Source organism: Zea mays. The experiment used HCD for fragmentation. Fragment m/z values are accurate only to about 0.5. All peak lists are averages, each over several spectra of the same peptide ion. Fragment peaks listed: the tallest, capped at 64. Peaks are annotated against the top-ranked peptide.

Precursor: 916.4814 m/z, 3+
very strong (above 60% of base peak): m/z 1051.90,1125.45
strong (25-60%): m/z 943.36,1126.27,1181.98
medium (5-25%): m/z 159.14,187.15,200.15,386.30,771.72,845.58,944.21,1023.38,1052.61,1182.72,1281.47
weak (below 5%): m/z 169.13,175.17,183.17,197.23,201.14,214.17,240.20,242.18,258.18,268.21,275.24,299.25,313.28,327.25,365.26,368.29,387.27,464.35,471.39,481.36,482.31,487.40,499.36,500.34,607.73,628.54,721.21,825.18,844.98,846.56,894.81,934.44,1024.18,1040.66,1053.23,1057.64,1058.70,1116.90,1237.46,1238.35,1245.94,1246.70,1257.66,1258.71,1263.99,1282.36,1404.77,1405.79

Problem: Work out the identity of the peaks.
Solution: {"a2": 159.14, "y1": 175.17, "b2": 187.15, "b3": 258.18, "b4-H2O": 368.29, "b4": 386.30, "b4 isotope": 387.27, "b5": 499.36, "b5 isotope": 500.34, "y14^2+": 721.21, "y15^2+": 771.72, "y16^2+": 844.98, "y9": 845.58, "y9 isotope": 846.56, "y18^2+": 943.36, "y19^2+": 1023.38, "y20^2+": 1051.90, "y11": 1057.64, "y11 isotope": 1058.70, "y21^2+": 1125.45, "y22^2+": 1181.98, "y23^2+": 1245.94, "y24^2+": 1281.47}

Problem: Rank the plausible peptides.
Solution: SVAQIFGC[+57.0215]PVFTVQRPDSASLGAALR
Est. probability: 99%
Runners-up: none in contention